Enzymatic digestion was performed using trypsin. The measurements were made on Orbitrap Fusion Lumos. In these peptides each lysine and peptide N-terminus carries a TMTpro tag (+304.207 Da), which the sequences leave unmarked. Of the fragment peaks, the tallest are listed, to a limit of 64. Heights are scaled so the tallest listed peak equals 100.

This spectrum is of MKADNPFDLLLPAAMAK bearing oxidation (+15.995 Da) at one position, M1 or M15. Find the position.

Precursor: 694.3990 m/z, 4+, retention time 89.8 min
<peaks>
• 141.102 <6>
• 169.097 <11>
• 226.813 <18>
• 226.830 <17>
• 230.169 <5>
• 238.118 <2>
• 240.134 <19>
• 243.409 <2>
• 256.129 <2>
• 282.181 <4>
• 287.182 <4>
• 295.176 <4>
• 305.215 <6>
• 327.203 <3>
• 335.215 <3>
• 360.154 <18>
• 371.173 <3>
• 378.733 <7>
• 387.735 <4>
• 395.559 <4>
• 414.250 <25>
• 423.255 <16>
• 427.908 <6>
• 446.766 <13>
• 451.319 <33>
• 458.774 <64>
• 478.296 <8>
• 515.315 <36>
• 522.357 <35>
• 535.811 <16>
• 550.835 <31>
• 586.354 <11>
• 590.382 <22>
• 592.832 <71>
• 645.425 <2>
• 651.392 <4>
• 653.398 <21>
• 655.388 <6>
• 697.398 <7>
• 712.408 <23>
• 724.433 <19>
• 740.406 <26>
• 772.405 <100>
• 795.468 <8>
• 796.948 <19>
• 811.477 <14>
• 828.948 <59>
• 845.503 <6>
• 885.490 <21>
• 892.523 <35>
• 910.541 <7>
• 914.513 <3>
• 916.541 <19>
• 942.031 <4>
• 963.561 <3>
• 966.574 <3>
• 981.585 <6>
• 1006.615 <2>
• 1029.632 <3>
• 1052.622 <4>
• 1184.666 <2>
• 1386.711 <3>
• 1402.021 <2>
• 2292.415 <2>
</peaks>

M1 is the modified position, so the peptide reads M[+15.9949]KADNPFDLLLPAAMAK. The assignment to M1 agrees with b5 2+ at 592.832, b8 2+ at 772.405 and b9 2+ at 828.948, while the assignment to M15 does not.

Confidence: 0.99
Identified fragments: 772.405 b8 2+ | 592.832 b5 2+ | 828.948 b9 2+ | 892.523 y6 | 522.357 y2 | 451.319 y1 | 653.398 y3 | 885.490 b10 2+ | 240.134 internal-PAA | 724.433 y4 | 360.154 internal-PFD | 535.811 b4 2+ | 446.766 y6 2+ | 169.097 internal-PA | 795.468 y5 | 478.296 b3 2+ | 141.102 internal-PA-CO | 305.215 tag ion | 282.181 internal-LPA | 942.031 b11 2+ | 371.173 internal-PAAM | 327.203 y3 2+ | 1006.615 b4-CH4SO | 1184.666 b5